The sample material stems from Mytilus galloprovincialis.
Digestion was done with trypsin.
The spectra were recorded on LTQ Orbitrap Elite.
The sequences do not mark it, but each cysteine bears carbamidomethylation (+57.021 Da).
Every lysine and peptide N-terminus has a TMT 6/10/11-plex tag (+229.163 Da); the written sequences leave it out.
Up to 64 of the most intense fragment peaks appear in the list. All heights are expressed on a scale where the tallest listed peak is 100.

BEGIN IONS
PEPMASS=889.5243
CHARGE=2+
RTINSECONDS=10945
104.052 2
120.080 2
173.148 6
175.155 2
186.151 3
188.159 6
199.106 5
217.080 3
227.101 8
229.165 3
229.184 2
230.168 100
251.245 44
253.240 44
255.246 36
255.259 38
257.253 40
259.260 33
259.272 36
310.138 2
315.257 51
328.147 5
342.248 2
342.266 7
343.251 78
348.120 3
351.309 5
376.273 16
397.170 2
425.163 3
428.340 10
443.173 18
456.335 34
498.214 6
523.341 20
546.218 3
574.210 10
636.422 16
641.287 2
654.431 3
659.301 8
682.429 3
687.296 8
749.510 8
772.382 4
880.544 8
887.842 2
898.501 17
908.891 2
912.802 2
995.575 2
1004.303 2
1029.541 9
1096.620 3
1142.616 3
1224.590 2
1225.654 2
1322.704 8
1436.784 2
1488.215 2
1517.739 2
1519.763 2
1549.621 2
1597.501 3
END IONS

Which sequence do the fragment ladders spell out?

The neutral mass is 1777.034 Da for the 2+ precursor at m/z 889.5243.

From a start of water plus a proton (19.018), the y ions read from the C-terminal end:
y1 376.273: +357.255 = K(+229.16)
y2 523.341: +147.068 = F
y3 636.422: +113.081 = L/I
y4 749.510: +113.088 = L/I
y5 880.544: +131.034 = M
y6 995.575: +115.031 = D
y7 1096.620: +101.045 = T
y8 1225.654: +129.034 = E
y9 1322.704: +97.050 = P
Gap from the last y ion to MH+: 455.34 = perhaps L/I + L/I, after taking off the terminal +229.16

b ladder from the N-terminus, baseline proton = 1.007:
b1 343.251: +342.244 = L/I with the terminal +229.16
b2 456.335: +113.084 = L/I
b4 682.429: +226.094 = perhaps E + P (order unknown)
b6 898.501: +216.072 = perhaps D + T, or E + S (order unknown)
b7 1029.541: +131.040 = M
b8 1142.616: +113.075 = L/I
MH+ minus water minus the last b ion: 617.41 = an unread stretch

The match is the peptide LLPETDMLLFK. Its calculated mass is 1777.047 Da. The mass differences alone cannot distinguish L from I.

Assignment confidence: very strong
Fragment assignments:
376.273,y_1+
523.341,y_2+
636.422,y_3+
749.510,y_4+
880.544,y_5+
995.575,y_6+
1096.620,y_7+
1225.654,y_8+
1322.704,y_9+
343.251,b_1+
456.335,b_2+
682.429,b_4+
898.501,b_6+
1029.541,b_7+
1142.616,b_8+
315.257,a_1+
428.340,a_2+
654.431,a_4+
310.138,internal PET-H2O
328.147,internal PET
348.120,internal TDM
443.173,internal PETD
574.210,internal PETDM
687.296,internal PETDML
104.052,M immonium
120.080,F immonium
230.168,intact tag